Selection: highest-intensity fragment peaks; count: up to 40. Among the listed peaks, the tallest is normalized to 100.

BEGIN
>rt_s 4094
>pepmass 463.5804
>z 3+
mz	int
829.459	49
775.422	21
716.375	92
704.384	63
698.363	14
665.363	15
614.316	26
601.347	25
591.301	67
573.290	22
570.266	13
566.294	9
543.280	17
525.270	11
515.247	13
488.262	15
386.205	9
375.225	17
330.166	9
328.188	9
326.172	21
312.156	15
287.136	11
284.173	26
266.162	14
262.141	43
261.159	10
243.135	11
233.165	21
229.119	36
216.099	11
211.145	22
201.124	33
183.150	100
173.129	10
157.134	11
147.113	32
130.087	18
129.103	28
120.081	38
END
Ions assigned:
y1 +K: 147.113
y2 +D: 262.141
y3 +L: 375.225
y5 +ES: 591.301
y6 +I: 704.384
y7 +A: 775.422
b2 +VE: 229.119
b3 +V: 328.188
b5 +TN: 543.280
b6 +A: 614.316
y1-H2O: 129.103
y1-NH3: 130.087
y5-H2O: 573.290
b5-H2O: 525.270
a2: 201.124
internal-TN: 216.099
internal-IE: 243.135
internal-TNA: 287.136
internal-EVT-H2O: 312.156
internal-EVT: 330.166
internal-VTNA: 386.205
Candidate: VEVTNAAIESLDK
Estimated probability: 99%
Close rivals: none in contention
Mods: none | Molecular formula: C59H101N15O23 | Precursor error: -0.1 ppm | Residues the ladder does not order: V1-E2, T4-N5, E9-S10

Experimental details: The sample is from Arabidopsis thaliana. Recorded for this sample: strain: Col-0; material: seedlings, 7-day-old; extract: streptavidin pull-down of biotinylated proteins, on-bead trypsin digest. Digestion: trypsin. Acquired on Orbitrap Exploris 480 with HCD.